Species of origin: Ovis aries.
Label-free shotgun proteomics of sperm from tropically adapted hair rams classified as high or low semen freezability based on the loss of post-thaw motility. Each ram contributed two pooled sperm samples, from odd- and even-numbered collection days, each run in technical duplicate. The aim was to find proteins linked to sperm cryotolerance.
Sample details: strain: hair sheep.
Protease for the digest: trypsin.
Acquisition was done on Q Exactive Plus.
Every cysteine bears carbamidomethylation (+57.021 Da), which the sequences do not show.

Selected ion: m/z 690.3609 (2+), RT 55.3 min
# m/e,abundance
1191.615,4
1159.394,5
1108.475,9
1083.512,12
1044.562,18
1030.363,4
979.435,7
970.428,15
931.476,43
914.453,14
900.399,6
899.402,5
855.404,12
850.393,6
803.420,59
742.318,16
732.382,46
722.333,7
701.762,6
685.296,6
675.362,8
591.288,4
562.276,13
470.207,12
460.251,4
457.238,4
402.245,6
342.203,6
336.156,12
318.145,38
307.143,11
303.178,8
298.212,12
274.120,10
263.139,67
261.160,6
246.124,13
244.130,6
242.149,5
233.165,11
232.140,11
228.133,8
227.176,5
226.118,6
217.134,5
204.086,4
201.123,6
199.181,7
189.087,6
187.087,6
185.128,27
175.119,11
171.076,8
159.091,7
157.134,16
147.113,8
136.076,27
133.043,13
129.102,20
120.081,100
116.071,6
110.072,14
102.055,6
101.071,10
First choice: STFLQAGLCVAGR
Conf.: 0.99
Also possible: -
Modifications: only the fixed ones
Elemental formula: C59H98N18O18S
Precursor error: +3.3 ppm
Matched intensity: 52%
Bonds covered: 11 of 12
Protein: Profilin 3 (PFN3, A0AC11EHA2)
Residues: 57-69
Species: Ovis aries
Peak assignments: imm(Q) (101.071) | imm(F) (120.081) | imm(C(cam)) (133.043) | b2-H2O (171.076) | y1 (175.119) | b2 (189.087) | VAG internal (228.133) | y2 (232.140) | FL-CO internal (233.165) | LQ internal (242.149) | FL internal (261.160) | LC internal (274.120) | y3 (303.178) | b3-H2O (318.145) | b3 (336.156) | y4 (402.245) | y5 (562.276) | y6 (675.362) | y7 (732.382) | y8 (803.420) | y9-NH3 (914.453) | y9 (931.476) | y10 (1044.562)